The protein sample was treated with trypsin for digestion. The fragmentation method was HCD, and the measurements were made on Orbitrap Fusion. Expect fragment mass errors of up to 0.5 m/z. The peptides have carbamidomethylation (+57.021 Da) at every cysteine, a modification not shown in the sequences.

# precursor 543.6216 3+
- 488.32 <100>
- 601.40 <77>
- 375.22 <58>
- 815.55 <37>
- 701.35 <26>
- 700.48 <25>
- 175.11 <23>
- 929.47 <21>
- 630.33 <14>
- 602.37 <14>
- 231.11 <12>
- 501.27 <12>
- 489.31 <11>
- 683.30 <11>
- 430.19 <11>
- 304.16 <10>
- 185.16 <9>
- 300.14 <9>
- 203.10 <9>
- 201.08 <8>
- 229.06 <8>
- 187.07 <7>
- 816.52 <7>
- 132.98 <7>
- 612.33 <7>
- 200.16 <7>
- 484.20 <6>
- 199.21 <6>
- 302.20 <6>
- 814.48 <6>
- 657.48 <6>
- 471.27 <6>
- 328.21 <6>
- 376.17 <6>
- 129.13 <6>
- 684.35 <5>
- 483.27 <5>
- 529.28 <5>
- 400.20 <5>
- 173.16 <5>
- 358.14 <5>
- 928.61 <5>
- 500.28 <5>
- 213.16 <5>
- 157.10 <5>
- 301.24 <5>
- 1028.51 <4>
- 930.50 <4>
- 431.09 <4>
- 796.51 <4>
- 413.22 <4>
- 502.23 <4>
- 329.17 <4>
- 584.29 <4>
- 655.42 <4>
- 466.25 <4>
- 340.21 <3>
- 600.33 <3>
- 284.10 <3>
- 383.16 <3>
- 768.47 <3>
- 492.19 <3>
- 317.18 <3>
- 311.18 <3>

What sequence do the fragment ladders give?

A neutral mass of 1627.843 Da follows from the precursor at m/z 543.6216 with charge 3+.

y ions, from the C-terminus, starting at water plus a proton (19.018):
y1 175.11: +156.09 = R
y2 304.16: +129.05 = E
y3 375.22: +71.06 = A
y4 488.32: +113.10 = L/I
y5 601.40: +113.08 = L/I
y6 700.48: +99.08 = V
y7 815.55: +115.07 = D
y8 928.61: +113.06 = L/I
Beyond the last y ion, up to the whole peptide (MH+): 700.24 = a gap that this step does not resolve

From the N-terminus, the b series, with one proton (1.007) as its origin:
b2 231.11: +230.10 = a gap that may be D + D, or E + T, or M + V (this step gives no order)
b3 302.20: +71.09 = A
b4 430.19: +127.99 = K/Q
b5 501.27: +71.08 = A
b6 630.33: +129.06 = E
b7 701.35: +71.02 = A
b8 814.48: +113.13 = L/I
b9 929.47: +114.99 = D
b10 1028.51: +99.04 = V

The steps fix <230.10>A(K/Q)AEALDVLLAER, where a mass stands for residues that they leave open. Read L as L or I.

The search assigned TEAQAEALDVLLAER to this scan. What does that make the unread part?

The gap of 230.10 is TE, calculated 230.090.
Its calculated mass is 1627.842 Da, and the precursor gives 1627.843.

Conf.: very strong, 99%
Labelled peaks:
y1-H2O+: 157.10
y1+: 175.11
a2+: 203.10
b2-H2O+: 213.16
b2+: 231.11
b3+: 302.20
y2+: 304.16
y3+: 375.22
y3+ 13C: 376.17
b4-NH3+: 413.22
b4+: 430.19
b4+ 13C: 431.09
y4-NH3+: 471.27
b5-H2O+: 483.27
b5-NH3+: 484.20
y4+: 488.32
y4+ 13C: 489.31
y9++: 500.28
b5+: 501.27
b5+ 13C: 502.23
y11++: 600.33
y5+: 601.40
y5+ 13C: 602.37
b6-H2O+: 612.33
b6+: 630.33
b7-H2O+: 683.30
y6+: 700.48
b7+: 701.35
b8+: 814.48
y7+: 815.55
y7+ 13C: 816.52
y8+: 928.61
b9+: 929.47
b9+ 13C: 930.50
b10+: 1028.51